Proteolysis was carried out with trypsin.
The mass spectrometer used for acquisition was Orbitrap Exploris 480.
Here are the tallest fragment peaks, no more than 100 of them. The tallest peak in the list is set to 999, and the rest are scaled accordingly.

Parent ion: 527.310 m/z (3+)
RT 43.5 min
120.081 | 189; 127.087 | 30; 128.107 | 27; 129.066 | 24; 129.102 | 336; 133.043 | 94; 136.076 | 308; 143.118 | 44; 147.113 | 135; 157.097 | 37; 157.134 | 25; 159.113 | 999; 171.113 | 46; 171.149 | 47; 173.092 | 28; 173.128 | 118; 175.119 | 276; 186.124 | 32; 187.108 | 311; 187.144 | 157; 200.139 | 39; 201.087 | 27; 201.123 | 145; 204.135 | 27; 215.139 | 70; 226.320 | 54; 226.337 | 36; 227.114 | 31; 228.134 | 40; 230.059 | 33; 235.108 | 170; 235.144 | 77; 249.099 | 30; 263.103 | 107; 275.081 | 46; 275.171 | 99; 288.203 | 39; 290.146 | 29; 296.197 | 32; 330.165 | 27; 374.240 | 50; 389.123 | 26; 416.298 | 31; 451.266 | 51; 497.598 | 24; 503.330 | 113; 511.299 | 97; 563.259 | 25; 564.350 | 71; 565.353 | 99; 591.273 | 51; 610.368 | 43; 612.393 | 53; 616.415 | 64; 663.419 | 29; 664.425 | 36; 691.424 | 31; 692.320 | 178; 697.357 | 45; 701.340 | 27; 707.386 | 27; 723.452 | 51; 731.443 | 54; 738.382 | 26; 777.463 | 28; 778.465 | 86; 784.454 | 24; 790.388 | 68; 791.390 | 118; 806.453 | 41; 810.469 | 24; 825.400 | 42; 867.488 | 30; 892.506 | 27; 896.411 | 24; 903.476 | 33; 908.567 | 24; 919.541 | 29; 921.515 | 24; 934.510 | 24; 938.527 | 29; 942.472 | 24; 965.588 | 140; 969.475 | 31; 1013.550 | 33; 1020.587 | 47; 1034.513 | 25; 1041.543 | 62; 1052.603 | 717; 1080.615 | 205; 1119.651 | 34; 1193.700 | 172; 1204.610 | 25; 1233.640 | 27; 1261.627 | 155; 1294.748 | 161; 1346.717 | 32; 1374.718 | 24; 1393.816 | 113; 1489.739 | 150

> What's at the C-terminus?
It is lysine (K).

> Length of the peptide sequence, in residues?
Residues: 15.

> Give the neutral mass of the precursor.
1578.908 Da, which is the difference m/z − 1.00728 multiplied by 3.

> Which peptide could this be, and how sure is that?
SVVTLDGGKLVHVQK, 0.99

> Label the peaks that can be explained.
* 129.102 = y1-H2O
* 147.113 = y1
* 159.113 = a2
* 187.108 = b2
* 275.171 = y2
* 330.165 = internal-TLD
* 374.240 = y3
* 511.299 = y4
* 610.368 = y5
* 723.452 = y6
* 908.567 = y8
* 965.588 = y9
* 1052.603 = b11-NH3
* 1080.615 = y10
* 1193.700 = y11
* 1294.748 = y12
* 1393.816 = y13
Looks chimeric with: SRPSSRPSSVYGLDLSIKR (4+, m/z 527.04): y1 175.119, y3 416.298, y4 503.330, y5 616.415, y6 731.443, b9 942.472, b10 1041.543, b11 1204.610, b12 1261.627, b13 1374.718, b14 1489.739